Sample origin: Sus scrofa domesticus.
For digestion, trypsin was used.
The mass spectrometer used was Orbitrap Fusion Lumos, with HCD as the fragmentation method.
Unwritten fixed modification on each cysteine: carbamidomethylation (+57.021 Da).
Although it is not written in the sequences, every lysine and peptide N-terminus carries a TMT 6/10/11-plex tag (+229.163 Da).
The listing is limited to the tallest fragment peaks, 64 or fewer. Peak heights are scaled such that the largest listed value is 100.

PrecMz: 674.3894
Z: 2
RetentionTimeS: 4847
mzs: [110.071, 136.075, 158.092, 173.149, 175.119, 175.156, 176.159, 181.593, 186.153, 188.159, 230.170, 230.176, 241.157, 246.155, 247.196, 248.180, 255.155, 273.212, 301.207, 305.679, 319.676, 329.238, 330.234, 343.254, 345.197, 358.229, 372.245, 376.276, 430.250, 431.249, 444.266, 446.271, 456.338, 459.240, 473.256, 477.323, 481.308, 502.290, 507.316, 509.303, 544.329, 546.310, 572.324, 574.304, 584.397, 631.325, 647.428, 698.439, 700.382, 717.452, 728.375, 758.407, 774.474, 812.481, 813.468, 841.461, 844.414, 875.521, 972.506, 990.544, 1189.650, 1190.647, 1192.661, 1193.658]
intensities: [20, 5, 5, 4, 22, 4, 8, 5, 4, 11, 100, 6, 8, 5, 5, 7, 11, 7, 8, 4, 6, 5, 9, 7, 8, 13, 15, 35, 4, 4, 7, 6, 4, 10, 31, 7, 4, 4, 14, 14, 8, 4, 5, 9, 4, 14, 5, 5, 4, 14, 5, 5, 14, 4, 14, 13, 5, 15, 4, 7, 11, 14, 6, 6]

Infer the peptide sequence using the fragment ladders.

Precursor m/z 674.3894 at 2+ works out to 1346.764 Da neutral mass.

y series, read from the C-terminus, starting from water plus a proton (19.018):
y1 376.276: +357.258 = K(+229.16)
y2 507.316: +131.040 = M
y4 717.452: +210.136 = a gap (could be L/I + P, in either order)
y5 774.474: +57.022 = G
y6 875.521: +101.047 = T
y7 990.544: +115.023 = D
MH+ - last y ion: 357.23 = Q with the terminal +229.16

b series (read from the N-terminus; start 1.007, a proton):
b1 358.229: +357.222 = Q with the terminal +229.16
b2 473.256: +115.027 = D
b3 574.304: +101.048 = T
b4 631.325: +57.021 = G
b5 728.375: +97.050 = P
b6 841.461: +113.086 = L/I
b7 972.506: +131.045 = M
Gap from the last b ion to MH+ - H2O: 357.25 = K(+229.16)

The matching sequence is QDTGPLMK, which has a calculated mass of 1346.763 Da. Note that the steps do not separate L from I.

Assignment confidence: 0.99
Matched peaks: 230.170 tag ion | 330.234 a1 | 358.229 b1 | 376.276 y1 | 473.256 b2 | 507.316 y2 | 546.310 a3 | 574.304 b3 | 631.325 b4 | 700.382 a5 | 717.452 y4 | 728.375 b5 | 774.474 y5 | 813.468 a6 | 841.461 b6 | 875.521 y6 | 972.506 b7 | 990.544 y7